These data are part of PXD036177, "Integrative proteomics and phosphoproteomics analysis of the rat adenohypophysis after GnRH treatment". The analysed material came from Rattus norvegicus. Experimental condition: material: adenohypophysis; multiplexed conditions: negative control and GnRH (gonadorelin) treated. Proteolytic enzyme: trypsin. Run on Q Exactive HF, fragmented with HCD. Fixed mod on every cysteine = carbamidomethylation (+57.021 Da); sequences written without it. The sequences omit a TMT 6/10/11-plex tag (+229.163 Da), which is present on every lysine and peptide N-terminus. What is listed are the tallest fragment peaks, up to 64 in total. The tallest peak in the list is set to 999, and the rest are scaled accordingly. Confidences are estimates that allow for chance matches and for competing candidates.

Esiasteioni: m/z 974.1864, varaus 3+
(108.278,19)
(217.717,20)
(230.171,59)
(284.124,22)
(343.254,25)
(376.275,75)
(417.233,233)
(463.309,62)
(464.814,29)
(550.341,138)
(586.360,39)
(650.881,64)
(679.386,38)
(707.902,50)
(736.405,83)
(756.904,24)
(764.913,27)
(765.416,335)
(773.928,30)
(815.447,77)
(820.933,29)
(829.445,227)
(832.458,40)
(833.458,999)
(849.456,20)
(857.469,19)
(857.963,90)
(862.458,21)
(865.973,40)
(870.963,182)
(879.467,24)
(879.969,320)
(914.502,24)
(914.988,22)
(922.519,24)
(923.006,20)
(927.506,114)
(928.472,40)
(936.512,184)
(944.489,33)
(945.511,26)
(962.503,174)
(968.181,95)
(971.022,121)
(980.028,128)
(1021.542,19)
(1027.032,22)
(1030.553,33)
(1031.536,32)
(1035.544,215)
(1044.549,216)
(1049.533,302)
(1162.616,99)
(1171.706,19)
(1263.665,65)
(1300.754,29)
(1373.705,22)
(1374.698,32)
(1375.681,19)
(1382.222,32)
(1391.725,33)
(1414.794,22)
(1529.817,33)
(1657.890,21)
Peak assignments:
376.28	y1 +K
463.31	y2 +S
550.34	y3 +S
679.39	y4 +E
736.41	y5 +G
833.46	y6 +P
417.23	y6^2
962.50	y7 +E
1049.53	y8 +S
1162.62	y9 +L
1263.67	y10 +T
1391.73	y11 +Q
343.25	b1 +I
464.81	b4^2 +KVE
1171.71	b6 +NE
586.36	b6^2
1300.75	b7 +E
650.88	b7^2
1414.79	b8 +N
707.90	b8^2
1529.82	b9 +D
765.42	b9^2
1657.89	b10 +Q
829.45	b10^2
879.97	b11^2 +T
936.51	b12^2 +L
980.03	b13^2 +S
1044.55	b14^2 +E
815.45	y6-18
944.49	y7-18
1373.71	y11-18
1374.70	y11-17
756.90	b9-17^2
820.93	b10-17^2
870.96	b11-18^2
927.51	b12-18^2
971.02	b13-18^2
1035.54	b14-18^2
968.18	precursor-18^3
284.12	int EPG
230.17	whole tag
Top candidate: IKVENEENDQTLSEPGESSK [near certain]
Modifications: only the fixed ones
Elemental formula: C115[13C]12H209N28[15N]3O46
Calculated mass: 2919.5282 Da
Precursor mass error: +3.2 ppm
Matched intensity: 88%
Bonds covered: 16 of 19
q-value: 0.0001